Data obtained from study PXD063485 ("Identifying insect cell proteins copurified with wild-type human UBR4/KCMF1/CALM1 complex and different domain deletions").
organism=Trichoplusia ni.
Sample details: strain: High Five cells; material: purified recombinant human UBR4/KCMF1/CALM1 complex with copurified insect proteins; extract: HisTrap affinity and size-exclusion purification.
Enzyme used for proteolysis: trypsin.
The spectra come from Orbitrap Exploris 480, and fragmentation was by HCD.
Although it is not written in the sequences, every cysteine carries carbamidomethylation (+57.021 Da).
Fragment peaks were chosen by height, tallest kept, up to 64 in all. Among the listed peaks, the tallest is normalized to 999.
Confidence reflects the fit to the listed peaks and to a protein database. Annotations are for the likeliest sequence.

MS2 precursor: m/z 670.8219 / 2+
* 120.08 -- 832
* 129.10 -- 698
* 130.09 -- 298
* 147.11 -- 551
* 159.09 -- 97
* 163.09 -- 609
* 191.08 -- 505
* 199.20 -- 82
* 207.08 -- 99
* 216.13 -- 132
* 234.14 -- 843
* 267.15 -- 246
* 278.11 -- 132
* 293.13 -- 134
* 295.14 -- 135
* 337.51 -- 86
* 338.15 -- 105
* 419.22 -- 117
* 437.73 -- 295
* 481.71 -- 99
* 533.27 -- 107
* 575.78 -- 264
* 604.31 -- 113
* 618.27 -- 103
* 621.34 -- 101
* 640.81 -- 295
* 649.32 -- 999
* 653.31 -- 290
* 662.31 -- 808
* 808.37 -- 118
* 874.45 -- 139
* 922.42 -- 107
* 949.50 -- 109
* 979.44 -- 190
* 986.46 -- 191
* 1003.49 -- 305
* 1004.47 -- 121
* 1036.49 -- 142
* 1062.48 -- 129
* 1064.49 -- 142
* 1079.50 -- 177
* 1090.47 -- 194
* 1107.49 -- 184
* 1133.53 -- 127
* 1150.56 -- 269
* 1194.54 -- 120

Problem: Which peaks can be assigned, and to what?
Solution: {"imm(F)": 120.08, "y1-H2O": 129.10, "y1-NH3": 130.09, "y1": 147.11, "a1": 163.09, "b1": 191.08, "y2-H2O": 216.13, "y2": 234.14, "b2": 338.15, "y4": 419.22, "y8++": 437.73, "b8-NH3++": 481.71, "y5": 533.27, "y10++": 575.78, "y6": 604.31, "precursor-NH3++": 662.31, "b6": 808.37, "y8": 874.45, "b7": 922.42, "b8": 979.44, "y9-NH3": 986.46, "y9": 1003.49, "a9": 1079.50, "b9-NH3": 1090.47, "b9": 1107.49, "y10-NH3": 1133.53, "y10": 1150.56, "b10": 1194.54}

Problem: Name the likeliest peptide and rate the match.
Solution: (carb)-FFENRANGQSK (90%)

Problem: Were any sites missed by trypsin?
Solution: Count: 1. Location: after R5.

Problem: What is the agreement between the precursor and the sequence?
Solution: Expected m/z 670.8207; deviation +1.7 ppm.

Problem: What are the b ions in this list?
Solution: b1, b2, b6, b7, b8, b9 and b10.

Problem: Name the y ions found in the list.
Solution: y1, y2, y4, y5, y6, y8, y9 and y10.